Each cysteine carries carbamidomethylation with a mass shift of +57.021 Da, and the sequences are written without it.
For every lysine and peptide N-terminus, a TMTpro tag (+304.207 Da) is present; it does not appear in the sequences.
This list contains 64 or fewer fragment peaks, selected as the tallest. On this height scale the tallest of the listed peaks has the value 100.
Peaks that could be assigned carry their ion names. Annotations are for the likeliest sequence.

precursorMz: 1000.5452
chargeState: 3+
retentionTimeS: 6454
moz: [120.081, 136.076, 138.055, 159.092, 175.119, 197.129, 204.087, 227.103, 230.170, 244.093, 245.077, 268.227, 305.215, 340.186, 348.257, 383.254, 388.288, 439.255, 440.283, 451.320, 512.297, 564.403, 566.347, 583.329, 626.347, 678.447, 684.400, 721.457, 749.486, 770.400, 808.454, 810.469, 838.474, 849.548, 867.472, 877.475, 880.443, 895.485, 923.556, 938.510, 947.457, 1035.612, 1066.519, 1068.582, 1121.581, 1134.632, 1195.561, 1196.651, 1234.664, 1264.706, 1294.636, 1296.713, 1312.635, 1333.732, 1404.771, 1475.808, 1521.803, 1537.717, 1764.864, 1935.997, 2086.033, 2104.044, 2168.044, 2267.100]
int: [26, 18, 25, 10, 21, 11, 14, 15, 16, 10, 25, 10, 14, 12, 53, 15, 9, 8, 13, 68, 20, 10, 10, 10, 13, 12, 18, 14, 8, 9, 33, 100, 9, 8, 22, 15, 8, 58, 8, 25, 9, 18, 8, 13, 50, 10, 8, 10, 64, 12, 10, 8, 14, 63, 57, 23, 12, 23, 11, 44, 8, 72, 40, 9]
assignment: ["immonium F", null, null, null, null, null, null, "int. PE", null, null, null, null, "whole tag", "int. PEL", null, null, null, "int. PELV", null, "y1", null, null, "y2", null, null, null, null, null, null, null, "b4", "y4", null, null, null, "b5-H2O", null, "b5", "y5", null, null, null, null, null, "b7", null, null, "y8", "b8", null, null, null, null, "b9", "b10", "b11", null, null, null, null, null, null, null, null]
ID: NEFLSPELVAAASAVADSLPFDK (very high, 99%)
Mods: only the fixed ones | Chemical formula: C124[13C]14H217N27[15N]4O42 | Precursor error: -0.4 ppm | Explained intensity: 45% | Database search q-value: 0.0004 | Measured neutral mass: 2998.614 Da | Order not shown by the fragments: N1-L4, P6-E7, A12-V15, A16-S18, P20-F21

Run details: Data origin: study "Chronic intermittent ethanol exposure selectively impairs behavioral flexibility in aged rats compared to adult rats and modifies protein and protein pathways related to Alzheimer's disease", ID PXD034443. The sample comes from Rattus norvegicus. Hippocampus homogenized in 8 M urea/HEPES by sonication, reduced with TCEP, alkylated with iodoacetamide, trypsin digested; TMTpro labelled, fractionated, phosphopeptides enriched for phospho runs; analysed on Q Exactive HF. Conditions of this sample: material: hippocampus; time: young adult (8 weeks old at start); tmt mix: ethanol gavage and water gavage rats; fraction: 7. Protein cleavage by trypsin. Run on Q Exactive HF.